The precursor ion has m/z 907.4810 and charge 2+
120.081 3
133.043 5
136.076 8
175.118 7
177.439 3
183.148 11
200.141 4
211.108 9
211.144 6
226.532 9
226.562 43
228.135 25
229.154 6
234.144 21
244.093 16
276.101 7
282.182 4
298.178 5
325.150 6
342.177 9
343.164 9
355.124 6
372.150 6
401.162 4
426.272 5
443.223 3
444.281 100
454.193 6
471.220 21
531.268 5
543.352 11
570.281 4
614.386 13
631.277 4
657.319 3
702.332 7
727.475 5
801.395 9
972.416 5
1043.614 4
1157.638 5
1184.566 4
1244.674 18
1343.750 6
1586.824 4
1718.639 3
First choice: VQNEVSDSDIIAVPLSK 99%
Elemental formula: C78H132N20O29
Monoisotopic mass: 1812.9469 Da
Backbone bonds with an ion: 10 of 16
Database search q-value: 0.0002
Source protein: Carbohydrate ABC transporter permease (CBS1_09110, A0AAE5XDI3)
Protein positions: 281-297
Organism: Fervidobacterium changbaicum
Measured neutral mass: 1812.947 Da
Matched peaks:
ion	m/z
internal PL-CO	183.148
a2	200.141
b2-NH3	211.108
internal PL	211.144
b2	228.135
y2	234.144
internal NE	244.093
internal PLS	298.178
b3-NH3	325.150
b3	342.177
internal QNE	372.150
y4-H2O	426.272
a4	443.223
y4	444.281
b4-NH3	454.193
b4	471.220
y5	543.352
y6	614.386
b6	657.319
y7	727.475
y11	1157.638
y12	1244.674
y13	1343.750
y15	1586.824

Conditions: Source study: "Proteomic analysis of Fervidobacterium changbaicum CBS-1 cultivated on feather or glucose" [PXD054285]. Species sampled: Fervidobacterium changbaicum. The sample: strain: CBS-1; genome: CP026721. The peptides result from digestion with trypsin. The measurements were made on Orbitrap Exploris 480.